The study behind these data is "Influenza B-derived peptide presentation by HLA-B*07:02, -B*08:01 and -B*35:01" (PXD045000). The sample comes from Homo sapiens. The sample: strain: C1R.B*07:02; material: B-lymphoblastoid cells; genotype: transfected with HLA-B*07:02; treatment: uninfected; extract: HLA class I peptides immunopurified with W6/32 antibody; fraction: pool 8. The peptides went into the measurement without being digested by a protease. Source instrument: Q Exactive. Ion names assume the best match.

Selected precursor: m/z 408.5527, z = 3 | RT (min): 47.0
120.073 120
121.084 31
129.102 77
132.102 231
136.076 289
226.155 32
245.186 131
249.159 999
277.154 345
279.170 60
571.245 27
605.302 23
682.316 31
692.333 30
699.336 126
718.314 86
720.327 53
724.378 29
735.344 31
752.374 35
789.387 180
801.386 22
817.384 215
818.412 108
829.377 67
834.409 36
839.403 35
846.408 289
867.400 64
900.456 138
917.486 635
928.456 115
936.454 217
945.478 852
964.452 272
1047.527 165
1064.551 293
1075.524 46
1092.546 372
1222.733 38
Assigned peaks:
132.102 → y1
279.170 → y2
226.155 → b2
699.336 → b6
846.408 → b7
945.478 → b8
1092.546 → b9
682.316 → b6-17
829.377 → b7-17
928.456 → b8-17
1075.524 → b9-17
818.412 → a7
917.486 → a8
1064.551 → a9
571.245 → internal PDSDR
718.314 → internal PDSDRF
Match: KPDSDRFVFL, 99%
Mods: none
Chemical formula: C57H86N14O16
Monoisotopic mass: 1222.6346 Da
Share of listed intensity explained: 49%
Bond coverage: 5 of 9
Order not fixed by the main ion series: K1-P2, D3-R6